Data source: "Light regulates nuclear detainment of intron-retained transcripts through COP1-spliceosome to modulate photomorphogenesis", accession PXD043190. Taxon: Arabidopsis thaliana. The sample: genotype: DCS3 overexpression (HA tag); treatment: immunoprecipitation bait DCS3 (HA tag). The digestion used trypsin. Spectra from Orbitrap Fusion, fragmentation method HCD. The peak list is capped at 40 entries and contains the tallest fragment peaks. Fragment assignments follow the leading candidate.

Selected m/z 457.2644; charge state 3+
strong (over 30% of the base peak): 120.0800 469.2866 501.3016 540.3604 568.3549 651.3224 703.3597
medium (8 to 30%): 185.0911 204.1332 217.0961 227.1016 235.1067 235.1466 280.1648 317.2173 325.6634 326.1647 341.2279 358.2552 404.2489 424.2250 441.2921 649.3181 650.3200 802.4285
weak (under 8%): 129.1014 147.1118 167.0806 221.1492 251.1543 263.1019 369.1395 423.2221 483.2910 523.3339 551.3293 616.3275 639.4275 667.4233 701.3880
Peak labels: [(129.1014, "y1-H2O"), (147.1118, "y1"), (167.0806, "PS-H2O internal"), (185.0911, "PS internal"), (204.1332, "y2"), (235.1466, "b4^2"), (251.1543, "y5^2"), (317.2173, "y3"), (341.2279, "b3"), (404.2489, "y4"), (441.2921, "a4"), (469.2866, "b4"), (483.2910, "y5-H2O"), (501.3016, "y5"), (540.3604, "a5"), (551.3293, "b5-NH3"), (568.3549, "b5"), (616.3275, "y6"), (639.4275, "a6"), (667.4233, "b6"), (703.3597, "y7"), (802.4285, "y8")]
Possible identities:
1. RLAQVVSDPSLGK: 0.99
Mods: none; Elemental formula: C59H104N18O19; Calculated mass: 1368.7725 Da; Explained intensity: 70%; Bonds covered: 10 of 12; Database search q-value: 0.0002